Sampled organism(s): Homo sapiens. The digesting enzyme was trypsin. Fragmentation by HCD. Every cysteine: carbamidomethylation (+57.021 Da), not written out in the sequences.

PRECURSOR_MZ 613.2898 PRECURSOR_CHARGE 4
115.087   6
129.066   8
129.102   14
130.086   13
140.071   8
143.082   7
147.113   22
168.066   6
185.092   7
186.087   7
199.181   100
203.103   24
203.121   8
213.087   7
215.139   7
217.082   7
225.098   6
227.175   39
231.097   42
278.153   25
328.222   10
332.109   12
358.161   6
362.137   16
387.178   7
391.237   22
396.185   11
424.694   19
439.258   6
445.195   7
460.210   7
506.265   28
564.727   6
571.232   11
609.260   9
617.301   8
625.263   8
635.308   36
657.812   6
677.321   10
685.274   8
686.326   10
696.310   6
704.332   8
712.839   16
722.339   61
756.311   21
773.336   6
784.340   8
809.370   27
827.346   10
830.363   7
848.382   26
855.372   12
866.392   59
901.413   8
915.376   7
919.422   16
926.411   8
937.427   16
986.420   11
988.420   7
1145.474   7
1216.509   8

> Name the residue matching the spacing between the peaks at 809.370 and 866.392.
That is a gap of 57.022, so it matches glycine (G) (residue mass 57.021).

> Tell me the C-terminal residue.
Lysine (K).

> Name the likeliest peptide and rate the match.
LLTEMVMSHSQGGAAAGSSEDLMK - 99%

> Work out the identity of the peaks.
mz,ion
115.087,internal AA-CO
129.066,internal GA
129.102,y1-H2O
130.086,y1-NH3
143.082,internal AA
147.113,y1
186.087,internal QG
199.181,a2
203.103,internal TE-CO
213.087,internal TE-H2O
215.139,internal LT
217.082,internal SE
225.098,internal SH
227.175,b2
231.097,internal TE
278.153,y2
328.222,b3
332.109,internal SED
358.161,internal EDL
362.137,internal TEM
391.237,y3
396.185,y7-H2O++
424.694,y8-H2O++
439.258,b4-H2O
445.195,internal SEDL
460.210,y9-H2O++
506.265,y4
617.301,y5-H2O
635.308,y5
657.812,b12++
677.321,b13-H2O++
686.326,b13++
696.310,y15-NH3++
704.332,y6-H2O
712.839,b14-H2O++
722.339,y6
809.370,y7
848.382,y8-H2O
866.392,y8
919.422,y9-H2O
937.427,y9

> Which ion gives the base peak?
m/z 199.181 is due to a2, that is, the first 2 residues (LL), charge 1+, minus CO.

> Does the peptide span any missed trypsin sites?
Missed cleavages: none.

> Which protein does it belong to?
ADP-ribosylation factor-binding protein GGA1 (GGA1, Q9UJY5), residues 227 to 250.

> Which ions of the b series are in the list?
b2, b3, b12 and b13.